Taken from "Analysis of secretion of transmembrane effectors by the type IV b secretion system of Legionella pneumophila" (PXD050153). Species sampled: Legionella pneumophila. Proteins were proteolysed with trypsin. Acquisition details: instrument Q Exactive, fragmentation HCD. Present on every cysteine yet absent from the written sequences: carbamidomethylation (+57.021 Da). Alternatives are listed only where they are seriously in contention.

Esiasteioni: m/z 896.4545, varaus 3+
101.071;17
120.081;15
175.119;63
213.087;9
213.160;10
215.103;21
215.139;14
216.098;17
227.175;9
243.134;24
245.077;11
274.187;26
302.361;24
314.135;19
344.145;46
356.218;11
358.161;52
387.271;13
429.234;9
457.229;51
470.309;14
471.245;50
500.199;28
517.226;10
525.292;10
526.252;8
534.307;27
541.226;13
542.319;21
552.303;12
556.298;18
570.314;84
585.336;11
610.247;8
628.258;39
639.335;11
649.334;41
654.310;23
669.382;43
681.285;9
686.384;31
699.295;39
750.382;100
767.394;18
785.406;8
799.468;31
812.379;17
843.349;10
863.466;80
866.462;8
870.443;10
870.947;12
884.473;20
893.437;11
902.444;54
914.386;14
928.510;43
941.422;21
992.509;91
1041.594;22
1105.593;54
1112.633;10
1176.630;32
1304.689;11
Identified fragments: 175.119 [y1]; 274.187 [y2]; 387.271 [y3]; 534.307 [y4]; 649.334 [y5]; 750.382 [y6]; 863.466 [y7]; 992.509 [y8]; 1105.593 [y9]; 1176.630 [y10]; 1304.689 [y11]; 902.444 [y16++]; 215.103 [b2]; 344.145 [b3]; 457.229 [b4]; 570.314 [b5]; 669.382 [b6]; 884.473 [b8]; 470.309 [y4-CH4SO]; 585.336 [y5-CH4SO]; 686.384 [y6-CH4SO]; 799.468 [y7-CH4SO]; 928.510 [y8-CH4SO]; 1041.594 [y9-CH4SO]; 1112.633 [y10-CH4SO]; 870.443 [y16-CH4SO++]; 893.437 [y16-H2O++]; 552.303 [b5-H2O]; 866.462 [b8-H2O]; 429.234 [a4]; 542.319 [a5]; 213.087 [PD internal]; 213.160 [LV internal]; 215.139 [IT internal]; 216.098 [SQ internal]; 227.175 [LL internal]; 243.134 [EL internal]; 245.077 [DE internal]; 314.135 [PDT internal]; 356.218 [ELL internal]; 358.161 [DEL internal]; 471.245 [DELL internal]; 500.199 [PDTGE internal]; 628.258 [PDTGEQ internal]; 101.071 [imm Q]; 870.947 [y16-CH4SO++ isotope]
ID: VDELLVSQPDTGEQALEITDM[Oxidation]LVR
Assignment confidence: almost certain, 99%
Elemental formula: C114H191N29O43S
Monoisotopic mass: 2686.3371 Da
Backbone bonds with an ion: 17 of 23
Protein match: Protein RecA (recA, Q05358)
Protein positions: 111-134
Taxon: Legionella pneumophila
Measured neutral mass: 2686.342 Da
Order taken from the database: V1-D2, S7-Q8, P9-E13